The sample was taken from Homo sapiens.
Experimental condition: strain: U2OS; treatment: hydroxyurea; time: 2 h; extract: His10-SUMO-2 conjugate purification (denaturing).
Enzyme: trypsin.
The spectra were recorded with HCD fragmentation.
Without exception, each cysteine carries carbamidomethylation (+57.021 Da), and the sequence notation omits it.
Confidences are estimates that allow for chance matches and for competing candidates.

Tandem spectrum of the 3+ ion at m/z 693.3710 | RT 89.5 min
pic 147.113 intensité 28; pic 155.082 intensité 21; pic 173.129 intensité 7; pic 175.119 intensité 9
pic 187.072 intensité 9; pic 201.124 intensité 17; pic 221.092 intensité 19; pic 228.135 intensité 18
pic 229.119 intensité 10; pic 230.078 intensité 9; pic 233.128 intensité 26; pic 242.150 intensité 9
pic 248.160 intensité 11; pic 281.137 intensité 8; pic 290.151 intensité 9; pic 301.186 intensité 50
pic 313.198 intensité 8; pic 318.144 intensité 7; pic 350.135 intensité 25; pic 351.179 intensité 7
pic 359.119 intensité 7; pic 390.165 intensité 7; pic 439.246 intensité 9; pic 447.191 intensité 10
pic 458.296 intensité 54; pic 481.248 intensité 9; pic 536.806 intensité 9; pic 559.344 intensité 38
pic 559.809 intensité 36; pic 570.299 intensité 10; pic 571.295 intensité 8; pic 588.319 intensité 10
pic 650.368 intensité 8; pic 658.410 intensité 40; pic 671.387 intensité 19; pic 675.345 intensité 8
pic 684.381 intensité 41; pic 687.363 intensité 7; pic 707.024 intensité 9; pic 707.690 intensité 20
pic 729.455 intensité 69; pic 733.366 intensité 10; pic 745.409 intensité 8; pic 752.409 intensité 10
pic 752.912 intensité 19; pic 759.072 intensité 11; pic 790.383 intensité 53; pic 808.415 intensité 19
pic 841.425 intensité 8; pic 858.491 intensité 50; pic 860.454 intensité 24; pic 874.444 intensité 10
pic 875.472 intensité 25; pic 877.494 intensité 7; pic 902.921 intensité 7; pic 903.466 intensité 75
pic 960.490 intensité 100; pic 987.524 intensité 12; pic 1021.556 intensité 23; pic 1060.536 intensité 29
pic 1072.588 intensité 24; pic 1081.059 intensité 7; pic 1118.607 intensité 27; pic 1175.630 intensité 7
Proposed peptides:
1. (carb)-LREQYGLGPYEAVTPLTK (confident)
Elemental formula: C94H148N24O29
Intensity explained: 60%
Backbone bonds with an ion: 14 of 17
From protein: TP53-binding protein 1 (TP53BP1, Q12888)
Taxon: Homo sapiens
Observed mass: 2077.091 Da
Stretches of unproven order: L1-R2, E3-Q4, P15-L16
What each peak is: 147.113 (y1) | 248.160 (y2) | 458.296 (y4) | 559.344 (y5) | 658.410 (y6) | 729.455 (y7) | 858.491 (y8) | 1021.556 (y9) | 1118.607 (y10) | 559.809 (y10²⁺) | 1175.630 (y11) | 588.319 (y11²⁺) | 313.198 (b2) | 570.299 (b4) | 733.366 (b5) | 790.383 (b6) | 903.466 (b7) | 960.490 (b8) | 874.444 (y16-H2O²⁺) | 875.472 (a7) | 687.363 (precursor-H2O³⁺) | 155.082 (internal-GP) | 173.129 (internal-VT-CO) | 201.124 (internal-VT) | 221.092 (internal-YG) | 228.135 (internal-GLG) | 318.144 (internal-GPY) | 390.165 (internal-PYE)